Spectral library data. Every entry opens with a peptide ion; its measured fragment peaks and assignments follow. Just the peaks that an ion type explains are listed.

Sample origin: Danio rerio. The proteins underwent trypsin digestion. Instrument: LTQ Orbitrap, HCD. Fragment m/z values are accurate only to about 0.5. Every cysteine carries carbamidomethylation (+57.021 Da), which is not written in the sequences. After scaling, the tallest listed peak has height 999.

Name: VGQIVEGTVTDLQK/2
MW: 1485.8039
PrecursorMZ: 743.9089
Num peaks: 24
147.2 112 y1
285.2 838 b3
370.2 203 a4 or y3-18
388.2 172 y3
398.3 563 b4
431.3 110 y8^2
497.2 144 b5
503.3 175 y4
604.2 310 y5
703.4 141 y6
804.4 123 y7
861.4 759 y8
862.4 282 y8+i
966.5 88 b10-18
990.4 999 y9
991.5 314 y9+i
1081.5 111 b11-18
1089.6 948 y10
1090.6 314 y10+i
1099.5 246 b11
1100.4 89 b11+i
1202.6 376 y11
1203.7 52 y11+i
1387.7 87 y13
Estimated confidence: 99%

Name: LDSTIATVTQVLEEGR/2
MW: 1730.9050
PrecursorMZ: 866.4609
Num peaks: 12
361.1 222 y3
399.2 305 b4-18
490.3 159 y4
603.3 138 y5
857.4 310 precursor-18^2
931.5 724 y8
1030.6 261 y9 or b10
1131.5 725 y10
1132.6 355 y10+i
1202.6 999 y11
1203.6 332 y11+i
1315.7 142 y12
Estimated confidence: 99%

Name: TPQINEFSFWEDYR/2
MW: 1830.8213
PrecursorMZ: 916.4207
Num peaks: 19
171.0 120 a2
199.1 177 b2
310.3 129 b3-17
327.1 194 b3
338.2 999 y2
412.3 223 a4
440.2 201 b4
453.3 236 y3
582.3 229 y4
683.3 189 b6
684.4 101 b6+i
899.4 133 b8-18
1002.5 457 y7
1003.5 283 y7+i
1149.5 450 y8
1278.5 326 y9
1279.5 318 y9+i
1392.6 561 y10
1505.6 125 y11
Estimated confidence: 99%